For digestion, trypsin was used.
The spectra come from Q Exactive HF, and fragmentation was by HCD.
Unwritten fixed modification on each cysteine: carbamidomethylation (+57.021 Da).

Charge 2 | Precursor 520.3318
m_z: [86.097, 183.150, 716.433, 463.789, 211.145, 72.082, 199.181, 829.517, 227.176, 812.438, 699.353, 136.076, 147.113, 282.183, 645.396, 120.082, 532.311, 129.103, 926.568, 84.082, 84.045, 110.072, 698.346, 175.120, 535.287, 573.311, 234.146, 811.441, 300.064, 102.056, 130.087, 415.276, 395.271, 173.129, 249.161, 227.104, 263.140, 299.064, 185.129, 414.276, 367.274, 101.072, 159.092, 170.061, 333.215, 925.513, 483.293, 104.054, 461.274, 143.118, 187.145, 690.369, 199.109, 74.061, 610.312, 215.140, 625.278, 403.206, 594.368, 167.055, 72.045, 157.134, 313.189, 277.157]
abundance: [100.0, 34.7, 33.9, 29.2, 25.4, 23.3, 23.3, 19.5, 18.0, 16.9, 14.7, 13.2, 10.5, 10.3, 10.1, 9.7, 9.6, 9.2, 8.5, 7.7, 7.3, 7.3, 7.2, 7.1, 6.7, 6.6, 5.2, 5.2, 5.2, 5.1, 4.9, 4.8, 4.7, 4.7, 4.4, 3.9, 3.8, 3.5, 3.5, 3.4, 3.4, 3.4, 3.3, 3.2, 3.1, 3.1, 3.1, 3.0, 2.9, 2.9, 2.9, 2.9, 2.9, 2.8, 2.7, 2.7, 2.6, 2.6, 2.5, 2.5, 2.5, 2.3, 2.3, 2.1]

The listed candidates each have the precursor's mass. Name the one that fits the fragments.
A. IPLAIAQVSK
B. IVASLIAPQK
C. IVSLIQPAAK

A, i.e. IPLAIAQVSK. In terms of matched b and y ions, the counts are 12 for A, 3 for B and 3 for C.

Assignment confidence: 99%
Fragment matches:
72.08 → immonium V
84.05 → immonium Q-NH3
84.08 → immonium K-NH3
86.10 → immonium L/I
101.07 → immonium Q
129.10 → y1-H2O
130.09 → y1-NH3
147.11 → y1
157.13 → int. LA-CO
183.15 → a2
185.13 → int. LA
211.15 → b2
234.15 → y2
282.18 → int. PLA
313.19 → int. IAQ
333.22 → y3
367.27 → a4
395.27 → b4
461.27 → y4
463.79 → y9++
532.31 → y5
594.37 → int. PLAIAQ
645.40 → y6
716.43 → y7
829.52 → y8
926.57 → y9